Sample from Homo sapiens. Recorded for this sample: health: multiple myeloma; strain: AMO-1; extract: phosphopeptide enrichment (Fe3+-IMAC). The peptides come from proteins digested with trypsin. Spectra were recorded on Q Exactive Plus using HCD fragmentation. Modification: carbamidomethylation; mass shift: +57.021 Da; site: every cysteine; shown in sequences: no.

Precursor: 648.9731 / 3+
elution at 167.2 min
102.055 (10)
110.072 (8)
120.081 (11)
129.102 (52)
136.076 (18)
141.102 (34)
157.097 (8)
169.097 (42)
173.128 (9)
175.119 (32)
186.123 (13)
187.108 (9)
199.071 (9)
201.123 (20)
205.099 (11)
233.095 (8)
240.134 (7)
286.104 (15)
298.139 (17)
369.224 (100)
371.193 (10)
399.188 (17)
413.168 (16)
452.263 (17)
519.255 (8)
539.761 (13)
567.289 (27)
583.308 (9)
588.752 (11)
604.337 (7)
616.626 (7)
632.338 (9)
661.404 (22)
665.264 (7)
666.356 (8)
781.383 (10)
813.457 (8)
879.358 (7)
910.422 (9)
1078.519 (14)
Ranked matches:
- ESSIIAPAPAEDVDT[Phospho]PPR (90%)
Mods: phosphorylation on T15; Molecular formula: C80H130N21O33P; Calculated mass: 1943.8878 Da; Intensity explained: 69%; Cleavages seen: 5 of 17; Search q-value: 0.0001; Source protein: Histone-lysine N-methyltransferase EZH2 (EZH2, Q15910); Location: 473-490
Peak annotations:
a1 102.055
int(AP-CO) 141.102
int(AP) 169.097
int(SI-CO) 173.128
y1 175.119
b2-H2O 199.071
int(SI) 201.123
int(APA) 240.134
b3-H2O 286.104
int(PAE) 298.139
y3 369.224
b4-H2O 399.188
int(PAED) 413.168
y4-H3PO4 452.263
y10-H3PO4++ 539.761
y5-H3PO4 567.289
b6-H2O 583.308
y10++ 588.752
y5 665.264
y6-H3PO4 666.356
y7-H3PO4 781.383
y7 879.358
y8-H3PO4 910.422
y10-H3PO4 1078.519